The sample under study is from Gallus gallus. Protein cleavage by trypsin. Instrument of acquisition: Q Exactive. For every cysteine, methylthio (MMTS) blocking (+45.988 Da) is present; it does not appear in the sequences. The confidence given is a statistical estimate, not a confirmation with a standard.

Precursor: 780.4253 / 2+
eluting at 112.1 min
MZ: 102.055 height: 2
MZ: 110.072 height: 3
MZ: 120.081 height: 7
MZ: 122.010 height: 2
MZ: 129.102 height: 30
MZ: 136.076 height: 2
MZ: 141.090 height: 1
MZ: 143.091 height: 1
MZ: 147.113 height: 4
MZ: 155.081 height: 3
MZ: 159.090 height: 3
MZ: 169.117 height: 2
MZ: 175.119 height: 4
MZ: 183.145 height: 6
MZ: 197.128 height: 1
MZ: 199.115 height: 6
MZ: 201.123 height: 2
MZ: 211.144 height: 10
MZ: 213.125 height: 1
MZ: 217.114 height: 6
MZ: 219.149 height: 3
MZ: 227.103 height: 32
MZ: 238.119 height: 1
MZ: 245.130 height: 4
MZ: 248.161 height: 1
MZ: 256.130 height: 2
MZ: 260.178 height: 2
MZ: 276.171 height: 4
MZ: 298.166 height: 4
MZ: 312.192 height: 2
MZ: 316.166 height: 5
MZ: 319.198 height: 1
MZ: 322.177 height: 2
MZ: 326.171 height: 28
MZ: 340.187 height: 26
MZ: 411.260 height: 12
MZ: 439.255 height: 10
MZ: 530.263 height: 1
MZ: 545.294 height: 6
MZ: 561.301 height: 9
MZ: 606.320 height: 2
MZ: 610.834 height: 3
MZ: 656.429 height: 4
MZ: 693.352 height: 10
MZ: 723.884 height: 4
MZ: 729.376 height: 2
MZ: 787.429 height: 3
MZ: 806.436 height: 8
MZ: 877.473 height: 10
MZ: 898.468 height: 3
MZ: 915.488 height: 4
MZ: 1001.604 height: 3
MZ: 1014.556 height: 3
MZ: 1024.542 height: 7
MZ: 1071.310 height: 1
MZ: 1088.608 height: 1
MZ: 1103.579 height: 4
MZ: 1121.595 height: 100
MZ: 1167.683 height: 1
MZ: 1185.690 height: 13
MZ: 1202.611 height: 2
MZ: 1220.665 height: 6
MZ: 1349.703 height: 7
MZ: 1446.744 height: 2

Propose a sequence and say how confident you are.
IPEVPFALSSSSAVR - confident

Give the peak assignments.
y1 175.119
y6 606.320
y7 693.352
y8 806.436
y9 877.473
y10 1024.542
y11 1121.595
y11++ 561.301
y12 1220.665
y12++ 610.834
y13 1349.703
y14++ 723.884
b2 211.144
b3 340.187
b4 439.255
y11-H2O 1103.579
b3-H2O 322.177
a3 312.192
a4 411.260
VP internal 197.128
LS internal 201.123
PE internal 227.103
PF internal 245.130
PFA internal 316.166
PEV internal 326.171
immonium E 102.055
immonium F 120.081

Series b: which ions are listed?
b2, b3 and b4.

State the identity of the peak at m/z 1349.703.
The ion y13 accounts for m/z 1349.703: the last 13 residues (EVPFALSSSSAVR), charge 1+.

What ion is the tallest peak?
The signal at m/z 1121.595 is annotated y11: the last 11 residues (PFALSSSSAVR), charge 1+.